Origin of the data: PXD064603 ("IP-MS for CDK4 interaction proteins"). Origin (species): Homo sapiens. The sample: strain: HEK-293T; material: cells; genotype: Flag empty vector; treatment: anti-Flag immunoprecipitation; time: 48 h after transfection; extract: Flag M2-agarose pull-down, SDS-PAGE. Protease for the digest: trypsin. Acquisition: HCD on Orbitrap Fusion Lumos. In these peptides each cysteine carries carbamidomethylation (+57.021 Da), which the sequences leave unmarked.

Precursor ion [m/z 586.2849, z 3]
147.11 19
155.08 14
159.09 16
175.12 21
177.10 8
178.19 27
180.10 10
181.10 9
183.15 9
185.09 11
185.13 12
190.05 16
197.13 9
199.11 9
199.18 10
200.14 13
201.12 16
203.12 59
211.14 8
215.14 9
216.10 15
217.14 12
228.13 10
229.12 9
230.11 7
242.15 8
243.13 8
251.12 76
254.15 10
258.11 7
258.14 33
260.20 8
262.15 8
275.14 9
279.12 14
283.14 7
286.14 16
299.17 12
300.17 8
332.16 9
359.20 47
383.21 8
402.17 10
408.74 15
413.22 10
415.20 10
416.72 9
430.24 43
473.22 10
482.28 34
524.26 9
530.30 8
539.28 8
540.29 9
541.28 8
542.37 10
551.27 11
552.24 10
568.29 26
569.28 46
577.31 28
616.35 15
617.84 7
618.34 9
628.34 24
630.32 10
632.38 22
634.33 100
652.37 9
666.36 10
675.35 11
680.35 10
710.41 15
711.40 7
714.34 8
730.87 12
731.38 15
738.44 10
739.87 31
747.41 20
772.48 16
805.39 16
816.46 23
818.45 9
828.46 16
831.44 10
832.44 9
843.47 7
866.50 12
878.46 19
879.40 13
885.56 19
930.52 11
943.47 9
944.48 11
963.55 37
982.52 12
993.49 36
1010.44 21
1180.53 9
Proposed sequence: FMEDLKDMLGFAPSR [almost certain]
Modifications: none | Formula: C78H121N19O23S2 | Theoretical neutral mass: 1755.8324 Da | Mass error: +0.3 ppm | Cleavages seen: 13 of 14 | Protein match: Sodium-dependent neutral amino acid transporter B(0)AT2 (SLC6A15, Q9H2J7) | Residues: 553-567 | Protein's organism: Homo sapiens
Ion assignments:
- 175.12: y1
- 262.15: y2
- 359.20: y3
- 180.10: y3++
- 430.24: y4
- 577.31: y5
- 634.33: y6
- 747.41: y7
- 878.46: y8
- 993.49: y9
- 617.84: y11++
- 675.35: y12++
- 739.87: y13++
- 805.39: y14++
- 279.12: b2
- 879.40: b7
- 1010.44: b8
- 1180.53: b10
- 413.22: y4-NH3
- 730.87: y13-H2O++
- 251.12: a2
- 618.34: y11++ isotope